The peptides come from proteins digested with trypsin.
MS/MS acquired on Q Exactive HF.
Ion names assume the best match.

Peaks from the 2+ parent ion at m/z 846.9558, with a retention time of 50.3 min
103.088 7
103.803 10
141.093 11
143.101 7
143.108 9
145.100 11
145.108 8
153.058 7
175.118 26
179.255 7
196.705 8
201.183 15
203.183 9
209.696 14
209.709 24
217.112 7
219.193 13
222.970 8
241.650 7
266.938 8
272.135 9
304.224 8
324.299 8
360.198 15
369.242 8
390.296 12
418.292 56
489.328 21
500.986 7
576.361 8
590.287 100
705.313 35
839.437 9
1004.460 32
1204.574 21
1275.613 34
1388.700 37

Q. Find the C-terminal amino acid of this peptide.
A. Arginine, R.

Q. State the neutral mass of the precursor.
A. The value is 1691.897 Da, the product of (m/z − 1.00728) and 2.

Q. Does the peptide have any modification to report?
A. Yes, the peptide has an iTRAQ 8-plex tag on the N-terminus and deamidation on N8.

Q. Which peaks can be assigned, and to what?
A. 175.118 -> y1 | 360.198 -> y3 | 590.287 -> y5 | 705.313 -> y6 | 1004.460 -> y9 | 1204.574 -> y11 | 1275.613 -> y12 | 418.292 -> b1 | 489.328 -> b2 | 576.361 -> b3 | 272.135 -> y2-NH3 | 390.296 -> a1

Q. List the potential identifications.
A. [+304.2054]-LASIGLEN[+0.9840]TEANR (99%)